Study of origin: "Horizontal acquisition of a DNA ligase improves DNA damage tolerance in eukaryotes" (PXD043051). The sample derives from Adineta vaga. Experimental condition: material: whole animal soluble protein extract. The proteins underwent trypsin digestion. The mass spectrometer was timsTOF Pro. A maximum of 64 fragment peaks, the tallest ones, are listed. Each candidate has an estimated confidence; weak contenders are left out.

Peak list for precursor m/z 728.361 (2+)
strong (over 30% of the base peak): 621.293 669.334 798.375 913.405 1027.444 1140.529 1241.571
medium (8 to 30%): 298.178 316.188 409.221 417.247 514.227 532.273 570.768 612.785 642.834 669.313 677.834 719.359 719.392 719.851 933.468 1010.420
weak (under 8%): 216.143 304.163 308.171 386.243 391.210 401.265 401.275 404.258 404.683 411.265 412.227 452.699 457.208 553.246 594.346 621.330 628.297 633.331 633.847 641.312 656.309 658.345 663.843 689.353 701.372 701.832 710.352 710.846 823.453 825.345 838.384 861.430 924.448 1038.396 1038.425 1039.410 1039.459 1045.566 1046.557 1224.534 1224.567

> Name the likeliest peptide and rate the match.
TITINDQ(deam)HDLER - 99%

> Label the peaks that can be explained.
  298.178 b3-H2O
  304.163 y2
  316.188 b3
  411.265 b4-H2O
  417.247 y3
  457.208 y7++
  514.227 y8++
  532.273 y4
  570.768 y9++
  612.785 y10-NH3++
  621.293 y10++
  658.345 b6
  669.334 y5
  677.834 y11++
  719.359 parent-H2O++
  719.851 parent-NH3++
  798.375 y6
  913.405 y7
  924.448 b8
  1010.420 y8-NH3
  1027.444 y8
  1140.529 y9
  1241.571 y10